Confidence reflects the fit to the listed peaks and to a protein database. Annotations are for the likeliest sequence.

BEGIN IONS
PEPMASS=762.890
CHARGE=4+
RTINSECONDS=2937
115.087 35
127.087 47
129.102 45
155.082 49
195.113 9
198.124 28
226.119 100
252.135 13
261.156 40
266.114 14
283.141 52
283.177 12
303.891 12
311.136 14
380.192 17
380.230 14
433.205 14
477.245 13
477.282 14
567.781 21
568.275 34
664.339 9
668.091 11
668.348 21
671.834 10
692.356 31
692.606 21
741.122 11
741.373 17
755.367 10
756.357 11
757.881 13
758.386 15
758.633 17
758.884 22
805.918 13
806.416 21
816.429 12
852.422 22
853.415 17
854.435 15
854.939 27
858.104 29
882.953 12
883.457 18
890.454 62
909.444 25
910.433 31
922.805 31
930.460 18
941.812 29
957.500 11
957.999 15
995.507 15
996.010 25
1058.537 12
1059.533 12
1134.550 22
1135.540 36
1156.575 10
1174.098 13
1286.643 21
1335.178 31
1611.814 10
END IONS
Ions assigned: 261.156 is y2; 433.205 is y4; 755.367 is y7; 852.422 is y8; 909.444 is y9; 1135.540 is y11; 568.275 is y11^2; 757.881 is y15^2; 1611.814 is y16; 806.416 is y16^2; 854.939 is y17^2; 996.010 is y20^2; 664.339 is y20^3; 1174.098 is y24^2; 1286.643 is y26^2; 858.104 is y26^3; 1335.178 is y27^2; 890.454 is y27^3; 922.805 is y28^3; 692.356 is y28^4; 941.812 is y29^3; 226.119 is b2; 283.141 is b3; 380.192 is b4; 477.245 is b5; 1058.537 is b11; 957.500 is b20^2; 129.102 is y1-H2O; 266.114 is b3-NH3; 741.373 is b8-H2O; 758.884 is b16-H2O^2; 198.124 is a2; 758.386 is precursor-H2O^4; 758.633 is precursor-NH3^4; 127.087 is internal GP-CO; 155.082 is internal GP; 195.113 is internal PP; 252.135 is internal GPP; 283.177 is internal PGK; 380.230 is internal PPGK; 477.282 is internal PPPGK; 692.606 is y28^4 13C; 957.999 is b20^2 13C; 1059.533 is b11 13C
Candidate sequences:
* PQGPPPQGGNKPQGPPPPGKPQ[Deamidated]GPPPQGDNK - very likely, 90%
* PQGPPPQGGNKPQGPPPPGKPQGPPPQ[Deamidated]GDNK - long shot, 10%
Same sequence; the site is what is uncertain.
Explained intensity: 77%
Bond coverage: 15 of 30
Taxon: Homo sapiens
Precursor neutral mass: 3047.531 Da
Stretches of unproven order: P1-Q2, P6-Q7, G8-K11, P12-G14, P17-K20, P21-Q22, P25-Q27, G28-D29, N30-K31

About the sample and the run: Biological source: Homo sapiens. Experimental condition: material: stimulated saliva; extract: LysC and trypsin digest; method: nano-LC C18 reversed phase, Q Exactive HF, top12 DDA HCD. Digestion of the proteins employed trypsin. Fragmentation mode: HCD.